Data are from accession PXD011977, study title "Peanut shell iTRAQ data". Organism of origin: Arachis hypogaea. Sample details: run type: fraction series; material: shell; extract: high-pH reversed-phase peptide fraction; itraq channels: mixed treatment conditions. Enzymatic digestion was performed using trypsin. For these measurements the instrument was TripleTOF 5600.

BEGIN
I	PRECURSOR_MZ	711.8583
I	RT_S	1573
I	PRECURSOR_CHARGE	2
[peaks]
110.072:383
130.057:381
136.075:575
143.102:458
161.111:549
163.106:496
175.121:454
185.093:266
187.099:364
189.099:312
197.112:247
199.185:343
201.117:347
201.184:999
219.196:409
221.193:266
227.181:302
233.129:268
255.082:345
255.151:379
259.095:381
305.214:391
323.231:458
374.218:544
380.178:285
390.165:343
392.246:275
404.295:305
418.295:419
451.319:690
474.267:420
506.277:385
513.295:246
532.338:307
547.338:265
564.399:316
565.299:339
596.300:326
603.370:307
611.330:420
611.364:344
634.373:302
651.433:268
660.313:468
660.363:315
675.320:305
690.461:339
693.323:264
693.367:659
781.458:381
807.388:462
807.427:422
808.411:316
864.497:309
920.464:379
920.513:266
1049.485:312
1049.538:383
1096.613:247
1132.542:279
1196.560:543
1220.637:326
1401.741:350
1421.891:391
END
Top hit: IIM(ox)ELFADTTPR
Certainty: toss-up
Peak labels:
y1: 175.12
b3: 374.22
y4: 474.27
y7: 807.39
y9: 1049.54
y10: 1196.56